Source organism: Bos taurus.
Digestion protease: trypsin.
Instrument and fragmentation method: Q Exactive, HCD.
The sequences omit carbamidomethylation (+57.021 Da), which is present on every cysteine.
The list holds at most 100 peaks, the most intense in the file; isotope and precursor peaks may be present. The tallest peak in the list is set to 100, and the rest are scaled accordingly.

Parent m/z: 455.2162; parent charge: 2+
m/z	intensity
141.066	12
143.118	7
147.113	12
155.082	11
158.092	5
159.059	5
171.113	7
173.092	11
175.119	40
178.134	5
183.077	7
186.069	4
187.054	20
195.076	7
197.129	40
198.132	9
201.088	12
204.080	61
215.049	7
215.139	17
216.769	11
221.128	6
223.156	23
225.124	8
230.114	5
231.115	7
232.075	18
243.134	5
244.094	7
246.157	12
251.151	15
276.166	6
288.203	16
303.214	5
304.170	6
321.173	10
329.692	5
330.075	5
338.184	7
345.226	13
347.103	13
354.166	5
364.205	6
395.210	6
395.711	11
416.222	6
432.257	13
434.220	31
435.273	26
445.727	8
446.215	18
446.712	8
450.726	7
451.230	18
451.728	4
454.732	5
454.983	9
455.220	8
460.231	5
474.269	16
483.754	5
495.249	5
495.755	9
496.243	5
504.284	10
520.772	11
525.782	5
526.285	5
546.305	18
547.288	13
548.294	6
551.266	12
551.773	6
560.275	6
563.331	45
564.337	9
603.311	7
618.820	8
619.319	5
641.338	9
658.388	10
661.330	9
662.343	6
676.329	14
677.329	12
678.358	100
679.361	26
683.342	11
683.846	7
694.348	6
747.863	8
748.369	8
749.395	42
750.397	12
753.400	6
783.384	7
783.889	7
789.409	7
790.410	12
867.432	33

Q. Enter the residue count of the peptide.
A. 7 residues long.

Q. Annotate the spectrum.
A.
  175.119 y1+ +R
  288.203 y2+ +I
  435.273 y3+ +F
  563.331 y4+ +Q
  678.358 y5+ +D
  749.395 y6+ +A
  232.075 b2+ +CA
  347.103 b3+ +D
  158.092 y1-NH3+
  546.305 y4-NH3+
  661.330 y5-NH3+
  204.080 a2+
  446.215 precursor-H2O++
  455.220 precursor++
  446.712 precursor-H2O++ M+1
  564.337 y4+ M+1
  679.361 y5+ M+1
  750.397 y6+ M+1

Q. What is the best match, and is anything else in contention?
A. CADQFIR
Certainty: confident
Further peaks fit a co-eluting peptide: HIAEEADRKYEEVAR (4+, m/z 454.73): y2+ 246.157, b2+ 251.151, y3+ 345.226, b4+ 451.230, y4+ 474.269, y5+ 603.311